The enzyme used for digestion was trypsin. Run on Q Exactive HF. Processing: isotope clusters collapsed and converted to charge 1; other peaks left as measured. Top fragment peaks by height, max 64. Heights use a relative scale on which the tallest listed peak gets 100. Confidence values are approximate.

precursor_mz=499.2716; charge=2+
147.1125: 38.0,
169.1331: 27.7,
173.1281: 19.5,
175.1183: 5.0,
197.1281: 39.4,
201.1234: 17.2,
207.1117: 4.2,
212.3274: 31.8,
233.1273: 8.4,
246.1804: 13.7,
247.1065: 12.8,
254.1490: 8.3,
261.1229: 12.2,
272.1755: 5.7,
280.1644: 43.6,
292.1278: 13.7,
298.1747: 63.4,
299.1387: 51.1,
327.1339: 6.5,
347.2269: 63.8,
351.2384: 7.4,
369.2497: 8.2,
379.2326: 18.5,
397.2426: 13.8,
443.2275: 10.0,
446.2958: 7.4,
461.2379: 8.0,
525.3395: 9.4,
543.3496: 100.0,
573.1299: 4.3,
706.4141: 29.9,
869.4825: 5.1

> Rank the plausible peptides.
GAYYPVTVK
How sure: 99%

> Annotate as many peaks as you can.
m/z 147.1125: y1 +K
m/z 246.1804: y2 +V
m/z 347.2269: y3 +T
m/z 446.2958: y4 +V
m/z 543.3496: y5 +P
m/z 272.1755: y5++
m/z 706.4141: y6 +Y
m/z 869.4825: y7 +Y
m/z 292.1278: b3 +GAY
m/z 525.3395: y5-H2O
m/z 169.1331: int. PV-CO
m/z 173.1281: int. VT-CO
m/z 197.1281: int. PV
m/z 201.1234: int. VT
m/z 233.1273: int. YP-CO
m/z 261.1229: int. YP
m/z 280.1644: int. PVT-H2O
m/z 298.1747: int. PVT
m/z 299.1387: int. YY-CO
m/z 327.1339: int. YY
m/z 397.2426: int. PVTV
m/z 461.2379: int. YPVT

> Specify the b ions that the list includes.
b3.

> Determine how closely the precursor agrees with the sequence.
Calculation gives m/z 499.2713, hence an error of +0.6 ppm.

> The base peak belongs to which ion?
m/z 543.3496, ion y5, the last 5 residues (PVTVK), charge 1+.